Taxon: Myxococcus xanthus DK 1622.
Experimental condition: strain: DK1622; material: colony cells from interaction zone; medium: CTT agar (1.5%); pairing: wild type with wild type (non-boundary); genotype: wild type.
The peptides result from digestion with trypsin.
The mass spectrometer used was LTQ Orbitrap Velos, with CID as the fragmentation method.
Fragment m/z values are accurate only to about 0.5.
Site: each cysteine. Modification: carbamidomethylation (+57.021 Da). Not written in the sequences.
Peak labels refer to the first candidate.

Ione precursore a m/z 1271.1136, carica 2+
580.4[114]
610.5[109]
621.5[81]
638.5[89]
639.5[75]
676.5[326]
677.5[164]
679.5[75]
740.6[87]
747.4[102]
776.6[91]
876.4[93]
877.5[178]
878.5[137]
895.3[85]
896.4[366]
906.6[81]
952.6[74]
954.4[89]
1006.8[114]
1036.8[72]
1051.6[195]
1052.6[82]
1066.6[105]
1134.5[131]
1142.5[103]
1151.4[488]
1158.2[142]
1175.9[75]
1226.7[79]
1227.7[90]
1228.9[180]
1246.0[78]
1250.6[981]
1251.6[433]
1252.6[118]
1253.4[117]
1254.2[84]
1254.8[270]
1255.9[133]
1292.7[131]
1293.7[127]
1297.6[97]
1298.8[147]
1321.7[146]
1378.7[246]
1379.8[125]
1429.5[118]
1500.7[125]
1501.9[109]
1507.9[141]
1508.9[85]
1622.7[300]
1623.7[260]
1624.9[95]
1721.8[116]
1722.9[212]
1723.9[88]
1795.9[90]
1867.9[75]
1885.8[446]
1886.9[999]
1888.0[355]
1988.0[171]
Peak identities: b6-H2O (638.5), y6 (676.5), y6 13C (677.5), y7 (747.4), y8 (876.4), y10 (1134.5), b12-H2O (1226.7), b12-NH3 (1227.7), y11 (1297.6), y17-H2O (1867.9), y17 (1885.8)
Assignment: LNLLTTPSTTAMYEEEAPAGEFR
Assignment confidence: fairly confident
Modified residues: none; Molecular formula: C111H173N27O39S; Monoisotopic mass: 2540.2105 Da; Species: Myxococcus xanthus; Neutral mass: 2540.213 Da; Residues whose order the peaks leave open: L1-T6, P7-M12, P18-R23